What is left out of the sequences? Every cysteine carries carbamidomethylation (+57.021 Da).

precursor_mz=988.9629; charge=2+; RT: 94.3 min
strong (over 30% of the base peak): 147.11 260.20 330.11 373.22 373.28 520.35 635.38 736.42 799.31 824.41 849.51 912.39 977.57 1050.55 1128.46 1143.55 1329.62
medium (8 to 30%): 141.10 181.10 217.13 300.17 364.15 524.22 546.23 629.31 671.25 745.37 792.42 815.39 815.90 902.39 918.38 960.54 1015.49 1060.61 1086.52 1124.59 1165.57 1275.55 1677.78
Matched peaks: 300.17 b2, 629.31 y5, 902.39 y8, 1015.49 y9, 1086.52 y10, 1143.55 y11, 1329.62 y12, 1677.78 y15
Candidate sequences: {"LWSNFWGALSADGYYAR": "90%"}
Modifications: none
Formula: C94H125N23O25
Theoretical neutral mass: 1975.9217 Da
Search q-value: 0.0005
From protein: Procollagen-lysine,2-oxoglutarate 5-dioxygenase 1 (PLOD1, Q02809)
Protein positions: 414-430
Organism: Homo sapiens

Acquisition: Taxon: Homo sapiens. Sample conditions: material: anti-Flag immunoprecipitate from whole-cell lysate; extract: Flag affinity pull-down, SDS-PAGE gel bands. Proteins were cut into peptides with trypsin. MS/MS on Q Exactive HF, fragmentation by HCD.